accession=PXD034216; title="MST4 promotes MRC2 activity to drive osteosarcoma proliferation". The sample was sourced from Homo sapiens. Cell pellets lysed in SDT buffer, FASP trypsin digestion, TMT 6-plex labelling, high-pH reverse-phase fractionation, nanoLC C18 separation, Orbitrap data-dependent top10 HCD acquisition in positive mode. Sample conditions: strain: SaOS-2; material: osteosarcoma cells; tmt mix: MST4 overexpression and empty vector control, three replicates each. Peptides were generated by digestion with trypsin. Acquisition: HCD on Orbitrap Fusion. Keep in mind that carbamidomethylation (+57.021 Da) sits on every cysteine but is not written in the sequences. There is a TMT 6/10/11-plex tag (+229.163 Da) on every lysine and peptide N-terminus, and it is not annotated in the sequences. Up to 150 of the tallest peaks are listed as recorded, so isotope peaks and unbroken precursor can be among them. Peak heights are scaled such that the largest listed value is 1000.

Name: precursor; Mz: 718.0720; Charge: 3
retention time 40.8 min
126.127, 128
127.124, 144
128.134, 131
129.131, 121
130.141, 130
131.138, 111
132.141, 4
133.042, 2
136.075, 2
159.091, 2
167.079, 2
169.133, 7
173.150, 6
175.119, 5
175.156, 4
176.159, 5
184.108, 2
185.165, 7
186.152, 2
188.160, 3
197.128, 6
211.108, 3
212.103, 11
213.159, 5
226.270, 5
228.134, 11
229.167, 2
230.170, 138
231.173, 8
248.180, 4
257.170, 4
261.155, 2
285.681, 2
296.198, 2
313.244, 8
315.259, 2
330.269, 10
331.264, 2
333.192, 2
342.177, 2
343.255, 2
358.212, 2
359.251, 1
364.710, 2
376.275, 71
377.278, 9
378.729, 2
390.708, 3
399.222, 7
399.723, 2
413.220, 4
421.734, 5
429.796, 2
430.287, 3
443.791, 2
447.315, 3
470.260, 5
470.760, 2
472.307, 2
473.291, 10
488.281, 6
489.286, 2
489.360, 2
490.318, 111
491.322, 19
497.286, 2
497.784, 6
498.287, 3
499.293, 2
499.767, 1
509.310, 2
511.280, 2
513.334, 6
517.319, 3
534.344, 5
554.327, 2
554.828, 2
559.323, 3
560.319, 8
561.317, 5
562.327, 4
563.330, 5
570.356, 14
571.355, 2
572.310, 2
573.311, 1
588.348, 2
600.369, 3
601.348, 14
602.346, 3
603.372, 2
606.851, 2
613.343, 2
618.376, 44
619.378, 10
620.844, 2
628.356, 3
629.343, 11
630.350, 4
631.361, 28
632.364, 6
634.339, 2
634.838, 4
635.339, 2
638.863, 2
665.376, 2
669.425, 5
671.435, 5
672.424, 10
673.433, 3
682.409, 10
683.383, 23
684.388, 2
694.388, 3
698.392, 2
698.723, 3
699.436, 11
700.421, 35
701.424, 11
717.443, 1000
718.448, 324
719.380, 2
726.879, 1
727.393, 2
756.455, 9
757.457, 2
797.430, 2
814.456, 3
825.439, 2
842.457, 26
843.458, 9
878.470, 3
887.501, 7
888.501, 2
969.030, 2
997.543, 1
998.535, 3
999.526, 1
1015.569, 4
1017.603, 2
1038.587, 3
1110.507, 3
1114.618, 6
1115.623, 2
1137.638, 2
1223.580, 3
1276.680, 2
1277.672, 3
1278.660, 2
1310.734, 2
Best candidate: ISSNPNPVVQMSVGHK - very high
Modifications: only the fixed ones | Formula: C88[13C]8H160N24[15N]2O27S | Intensity explained: 37%
Explained peaks: 376.275 [y1 +K]; 513.334 [y2 +H]; 257.170 [y2++]; 570.356 [y3 +G]; 285.681 [y3++]; 669.425 [y4 +V]; 756.455 [y5 +S]; 378.729 [y5++]; 887.501 [y6 +M]; 1114.618 [y8 +VQ]; 1310.734 [y10 +PV]; 343.255 [b1 +I]; 430.287 [b2 +S]; 517.319 [b3 +S]; 631.361 [b4 +N]; 842.457 [b6 +PN]; 1038.587 [b8 +PV]; 1137.638 [b9 +V]; 359.251 [y1-NH3]; 997.543 [y7-H2O]; 998.535 [y7-NH3]; 499.767 [y7-NH3++]; 825.439 [b6-NH3]; 315.259 [a1]; 814.456 [a6]; 296.198 [int PVV]; 230.170 [tag ion]; 126.127 [tag reporter]; 127.124 [tag reporter]; 128.134 [tag reporter]; 129.131 [tag reporter]; 130.141 [tag reporter]; 131.138 [tag reporter]; 132.141 [tag reporter isotope]; 231.173 [tag ion isotope]; 377.278 [y1 isotope]; 571.355 [y3 isotope]; 632.364 [b4 isotope]; 757.457 [y5 isotope]; 843.458 [b6 isotope]; 888.501 [y6 isotope]; 1115.623 [y8 isotope]